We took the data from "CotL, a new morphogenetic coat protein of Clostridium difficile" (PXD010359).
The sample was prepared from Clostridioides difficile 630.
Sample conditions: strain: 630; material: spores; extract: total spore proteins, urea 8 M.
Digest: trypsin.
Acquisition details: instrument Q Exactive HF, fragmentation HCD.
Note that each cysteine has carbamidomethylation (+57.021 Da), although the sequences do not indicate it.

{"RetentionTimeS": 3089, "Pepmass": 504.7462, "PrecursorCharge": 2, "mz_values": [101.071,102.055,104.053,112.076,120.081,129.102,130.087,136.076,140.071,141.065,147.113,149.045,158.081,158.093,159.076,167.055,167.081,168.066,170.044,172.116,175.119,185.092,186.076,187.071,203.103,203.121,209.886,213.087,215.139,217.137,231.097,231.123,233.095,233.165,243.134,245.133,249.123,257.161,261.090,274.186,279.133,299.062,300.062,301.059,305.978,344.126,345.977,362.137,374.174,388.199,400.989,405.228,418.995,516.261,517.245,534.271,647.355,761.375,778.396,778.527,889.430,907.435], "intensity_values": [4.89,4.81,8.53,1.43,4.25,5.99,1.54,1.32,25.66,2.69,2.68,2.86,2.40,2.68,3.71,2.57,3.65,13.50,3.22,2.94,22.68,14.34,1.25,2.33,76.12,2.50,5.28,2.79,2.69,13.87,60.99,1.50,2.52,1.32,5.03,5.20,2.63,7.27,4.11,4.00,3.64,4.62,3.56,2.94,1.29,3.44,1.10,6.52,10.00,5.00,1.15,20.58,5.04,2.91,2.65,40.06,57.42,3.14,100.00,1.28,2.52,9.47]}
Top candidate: TEMLEMVR
Match confidence: secure
Also possible: none
Formula: C41H73N11O14S2
Precursor error: -0.1 ppm
Intensity explained: 78%
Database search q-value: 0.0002
Protein match: UTP--glucose-1-phosphate uridylyltransferase (gtaB, Q183E9)
Position in protein: 85-92
Order not fixed by the main ion series: none
Peaks accounted for: 102.055: Imm-E; 104.053: Imm-M; 158.093: y1-NH3; 175.119: y1; 203.103: a2; 213.087: b2-H2O; 215.139: internal LE-CO; 217.137: internal ML-CO; 231.097: b2; 233.095: internal EM-CO; 243.134: internal LE; 245.133: internal ML; 257.161: y2-NH3; 261.090: internal EM; 274.186: y2; 344.126: b3-H2O; 362.137: b3; 374.174: internal EML; 388.199: y3-NH3; 405.228: y3; 516.261: y4-H2O; 517.245: y4-NH3; 534.271: y4; 647.355: y5; 761.375: y6-NH3; 778.396: y6; 889.430: y7-H2O; 907.435: y7